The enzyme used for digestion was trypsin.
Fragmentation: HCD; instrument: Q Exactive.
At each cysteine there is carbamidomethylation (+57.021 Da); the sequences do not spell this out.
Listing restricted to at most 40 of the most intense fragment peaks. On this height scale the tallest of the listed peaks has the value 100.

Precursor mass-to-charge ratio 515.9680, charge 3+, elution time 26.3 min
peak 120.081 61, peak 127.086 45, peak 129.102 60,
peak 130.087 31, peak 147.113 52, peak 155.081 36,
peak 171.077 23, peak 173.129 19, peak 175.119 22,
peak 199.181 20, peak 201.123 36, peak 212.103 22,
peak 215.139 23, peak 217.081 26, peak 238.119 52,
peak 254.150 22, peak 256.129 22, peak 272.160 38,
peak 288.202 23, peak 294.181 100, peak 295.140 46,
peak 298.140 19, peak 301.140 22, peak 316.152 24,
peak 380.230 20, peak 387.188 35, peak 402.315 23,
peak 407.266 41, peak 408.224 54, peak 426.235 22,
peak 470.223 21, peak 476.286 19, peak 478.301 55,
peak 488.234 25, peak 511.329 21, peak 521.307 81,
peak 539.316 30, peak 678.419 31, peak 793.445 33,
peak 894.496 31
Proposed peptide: GPGTLLITDSLAIFK (99%)
PTMs: none
Calculated mass: 1544.8814 Da
Error: +0.5 ppm
Intensity explained: 83%
Bond coverage: 11 of 14
Neutral mass: 1544.882 Da
Ion assignments: 294.181 (y2), 521.307 (b6-H2O), 120.081 (F immonium), 129.102 (y1-H2O), 478.301 (y4), 408.224 (b5-H2O), 238.119 (internal-PGT-H2O), 147.113 (y1), 295.140 (b4-H2O), 127.086 (a2), 407.266 (y3), 272.160 (internal-GTL), 201.123 (internal-SL), 155.081 (b2), 387.188 (internal-DSLA), 793.445 (y7), 130.087 (y1-NH3), 894.496 (y8), 678.419 (y6), 539.316 (b6), 217.081 (internal-TD), 316.152 (internal-DSL), 215.139 (internal-TL), 254.150 (internal-GTL-H2O), 256.129 (internal-PGT), 212.103 (b3), 426.235 (b5), 298.140 (internal-DSL-H2O), 173.129 (internal-SL-CO)